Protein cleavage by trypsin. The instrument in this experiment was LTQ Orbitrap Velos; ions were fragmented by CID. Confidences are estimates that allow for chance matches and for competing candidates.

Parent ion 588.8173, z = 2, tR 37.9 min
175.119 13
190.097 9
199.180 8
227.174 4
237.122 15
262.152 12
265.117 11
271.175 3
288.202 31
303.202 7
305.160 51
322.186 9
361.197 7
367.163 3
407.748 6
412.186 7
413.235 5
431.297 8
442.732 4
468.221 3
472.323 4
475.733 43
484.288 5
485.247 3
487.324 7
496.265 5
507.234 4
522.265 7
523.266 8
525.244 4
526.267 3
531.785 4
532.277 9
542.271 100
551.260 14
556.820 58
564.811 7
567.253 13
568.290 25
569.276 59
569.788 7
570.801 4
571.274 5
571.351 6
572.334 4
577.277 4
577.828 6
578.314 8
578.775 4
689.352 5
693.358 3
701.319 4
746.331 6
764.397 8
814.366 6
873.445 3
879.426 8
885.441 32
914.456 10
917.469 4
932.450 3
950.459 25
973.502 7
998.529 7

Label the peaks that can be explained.
precursor-CH4SO(2+) 556.820, y9(2+) 475.733, y9 950.459, y10(2+) 532.277, y7 764.397, y10-H2O(2+) 523.266, y4 431.297, y8 879.426, a2 199.180, b9 973.502, y3 303.202, b7 746.331, b4 413.235, b2 227.174, y6 693.358, y9-H2O 932.450

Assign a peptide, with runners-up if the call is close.
LIADAM[Oxidation]DKVGK
Match confidence: 0.99

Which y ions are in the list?
y3, y4, y6, y7, y8, y9 and y10.

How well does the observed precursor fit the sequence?
We calculate m/z 588.8183, so the error is -1.7 ppm.

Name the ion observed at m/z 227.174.
m/z: 227.174 | Ion: b2 | Description: the first 2 residues (LI), charge 1+

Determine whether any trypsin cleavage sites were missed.
1, located after K8.